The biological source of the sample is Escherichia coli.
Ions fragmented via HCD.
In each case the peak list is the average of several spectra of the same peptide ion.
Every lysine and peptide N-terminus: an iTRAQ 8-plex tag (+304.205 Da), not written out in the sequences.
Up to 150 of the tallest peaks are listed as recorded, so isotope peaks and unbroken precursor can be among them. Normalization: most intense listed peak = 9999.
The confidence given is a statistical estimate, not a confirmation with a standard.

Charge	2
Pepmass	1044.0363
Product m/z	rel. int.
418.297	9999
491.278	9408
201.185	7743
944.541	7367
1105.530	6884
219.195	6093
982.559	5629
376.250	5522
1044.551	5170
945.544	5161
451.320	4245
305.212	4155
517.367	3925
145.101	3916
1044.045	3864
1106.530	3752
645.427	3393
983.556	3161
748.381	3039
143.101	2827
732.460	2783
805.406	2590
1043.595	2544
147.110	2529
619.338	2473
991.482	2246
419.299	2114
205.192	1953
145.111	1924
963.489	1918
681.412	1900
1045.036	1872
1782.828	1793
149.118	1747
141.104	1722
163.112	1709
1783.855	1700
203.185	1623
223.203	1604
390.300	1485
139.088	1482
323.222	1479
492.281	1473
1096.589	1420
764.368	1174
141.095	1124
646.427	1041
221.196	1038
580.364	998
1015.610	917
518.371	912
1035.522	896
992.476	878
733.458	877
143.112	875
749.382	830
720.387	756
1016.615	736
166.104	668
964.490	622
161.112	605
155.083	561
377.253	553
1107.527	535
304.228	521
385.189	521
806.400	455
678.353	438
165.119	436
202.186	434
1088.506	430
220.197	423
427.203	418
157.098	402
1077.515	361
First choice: ADQEGWNPGFTEK
Certainty: 99%
Alternatives: -
Mods: only the fixed ones; Theoretical neutral mass: 2086.0581 Da; Taxon: Escherichia coli; Order not fixed by the main ion series: P8-F10
Peak labels:
  451.320 y1
  580.364 y2
  681.412 y3
  982.559 y6
  1096.589 y7
  376.250 b1
  491.278 b2
  619.338 b3
  748.381 b4
  805.406 b5
  991.482 b6
  1105.530 b7
  1088.506 b7-NH3
  720.387 a4
  963.489 a6
  1035.522 parent-NH3 2+
  1044.045 parent 2+
  305.212 intact tag
  377.253 b1 isotope
  492.281 b2 isotope
  749.382 b4 isotope
  806.400 b5 isotope
  964.490 a6 isotope
  983.556 y6 isotope
  992.476 b6 isotope
  1044.551 parent 2+ isotope
  1045.036 parent 2+ 2nd isotope
  1106.530 b7 isotope
  1107.527 b7 2nd isotope